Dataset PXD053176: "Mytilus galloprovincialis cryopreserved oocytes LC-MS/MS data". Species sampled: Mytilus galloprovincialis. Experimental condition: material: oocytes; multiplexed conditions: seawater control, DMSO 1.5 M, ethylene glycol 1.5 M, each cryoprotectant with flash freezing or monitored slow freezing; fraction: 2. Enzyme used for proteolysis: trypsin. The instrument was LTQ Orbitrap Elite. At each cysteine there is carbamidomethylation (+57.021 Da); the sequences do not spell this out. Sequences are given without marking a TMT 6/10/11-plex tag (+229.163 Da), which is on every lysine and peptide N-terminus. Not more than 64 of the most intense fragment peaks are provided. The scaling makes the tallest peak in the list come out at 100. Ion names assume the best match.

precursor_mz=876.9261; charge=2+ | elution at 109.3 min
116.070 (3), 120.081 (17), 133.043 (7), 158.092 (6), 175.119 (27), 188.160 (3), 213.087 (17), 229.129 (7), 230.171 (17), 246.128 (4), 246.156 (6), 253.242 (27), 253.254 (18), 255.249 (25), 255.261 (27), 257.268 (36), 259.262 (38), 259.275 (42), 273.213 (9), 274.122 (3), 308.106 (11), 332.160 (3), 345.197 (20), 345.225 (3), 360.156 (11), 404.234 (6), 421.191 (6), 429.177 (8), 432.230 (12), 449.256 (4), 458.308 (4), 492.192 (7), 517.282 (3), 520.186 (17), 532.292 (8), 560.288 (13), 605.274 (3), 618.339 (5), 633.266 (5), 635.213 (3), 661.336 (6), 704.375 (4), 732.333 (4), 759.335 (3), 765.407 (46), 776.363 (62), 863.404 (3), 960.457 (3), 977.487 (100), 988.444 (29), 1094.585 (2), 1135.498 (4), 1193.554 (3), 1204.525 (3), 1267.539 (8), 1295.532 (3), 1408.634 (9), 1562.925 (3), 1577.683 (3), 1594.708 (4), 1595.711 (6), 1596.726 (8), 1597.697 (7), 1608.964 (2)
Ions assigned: 175.12 (y1 +R) | 246.16 (y2 +A) | 345.23 (y3 +V) | 458.31 (y4 +I) | 618.34 (y5 +C) | 765.41 (y6 +F) | 977.49 (y8 +PD) | 1193.55 (y10 +TD) | 345.20 (b1 +D) | 432.23 (b2 +S) | 560.29 (b3 +Q) | 661.34 (b4 +T) | 776.36 (b5 +D) | 988.44 (b7 +PD) | 1295.53 (b9 +FC) | 1408.63 (b10 +I) | 158.09 (y1-NH3) | 229.13 (y2-NH3) | 863.40 (y7-NH3) | 960.46 (y8-NH3) | 759.34 (b5-NH3) | 404.23 (a2) | 532.29 (a3) | 1267.54 (a9) | 213.09 (internal DP) | 246.13 (internal CI-CO) | 274.12 (internal CI) | 308.11 (internal FC) | 360.16 (internal PDF) | 421.19 (internal FCI) | 520.19 (internal PDFC) | 633.27 (internal PDFCI) | 732.33 (internal PDFCIV) | 120.08 (immonium F) | 133.04 (immonium C(cam)) | 230.17 (whole tag)
First choice: DSQTDPDFCIVAR - confident, 99%
Mods: only the fixed ones; Chemical formula: C71[13C]4H118N19[15N]O26S; Calculated mass: 1751.8351 Da; Mass error: +1.4 ppm; Bonds covered: 11 of 12; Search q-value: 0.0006; Protein's organism: Mytilus galloprovincialis; Measured neutral mass: 1751.838 Da